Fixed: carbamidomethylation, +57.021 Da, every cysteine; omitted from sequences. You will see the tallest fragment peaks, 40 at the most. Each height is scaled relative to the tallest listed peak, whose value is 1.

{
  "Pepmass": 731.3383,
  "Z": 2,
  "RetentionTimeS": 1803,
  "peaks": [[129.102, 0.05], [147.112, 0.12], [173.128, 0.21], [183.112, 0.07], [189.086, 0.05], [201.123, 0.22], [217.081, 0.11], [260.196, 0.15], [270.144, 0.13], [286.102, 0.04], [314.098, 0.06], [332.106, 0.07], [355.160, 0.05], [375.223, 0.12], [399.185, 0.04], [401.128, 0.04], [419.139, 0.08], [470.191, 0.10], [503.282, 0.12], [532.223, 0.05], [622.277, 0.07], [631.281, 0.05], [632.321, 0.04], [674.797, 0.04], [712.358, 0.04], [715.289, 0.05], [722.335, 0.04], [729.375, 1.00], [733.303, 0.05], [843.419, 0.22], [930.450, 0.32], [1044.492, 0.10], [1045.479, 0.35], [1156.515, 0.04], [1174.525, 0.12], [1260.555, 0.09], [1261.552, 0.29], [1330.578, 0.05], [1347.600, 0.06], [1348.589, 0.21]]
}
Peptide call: ISSEN(+0.98)SNPEQDLK
Posterior probability: 0.99
Elemental formula: C59H96N16O27
Theoretical neutral mass: 1460.6631 Da
Precursor error: -0.7 ppm
Matched intensity: 91%
Bonds covered: 12 of 12
Residues the ladder does not order: none
Peaks accounted for: 129.102 -> y1-H2O; 147.112 -> y1; 173.128 -> a2; 183.112 -> b2-H2O; 189.086 -> int(SE-CO); 201.123 -> b2; 217.081 -> int(SE); 260.196 -> y2; 270.144 -> b3-H2O; 314.098 -> int(SEN(+0.98)-H2O); 332.106 -> int(SEN(+0.98)); 355.160 -> int(PEQ); 375.223 -> y3; 399.185 -> b4-H2O; 419.139 -> int(SSEN(+0.98)); 503.282 -> y4; 532.223 -> b5; 622.277 -> y11-H2O²⁺; 631.281 -> y11²⁺; 632.321 -> y5; 674.797 -> y12²⁺; 715.289 -> b7-H2O; 722.335 -> precursor-H2O²⁺; 729.375 -> y6; 733.303 -> b7; 843.419 -> y7; 930.450 -> y8; 1045.479 -> y9; 1156.515 -> y10-H2O; 1174.525 -> y10; 1261.552 -> y11; 1330.578 -> y12-H2O; 1348.589 -> y12

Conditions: Sample species: Homo sapiens. Proteolytic enzyme: trypsin. Ion dissociation was performed by HCD.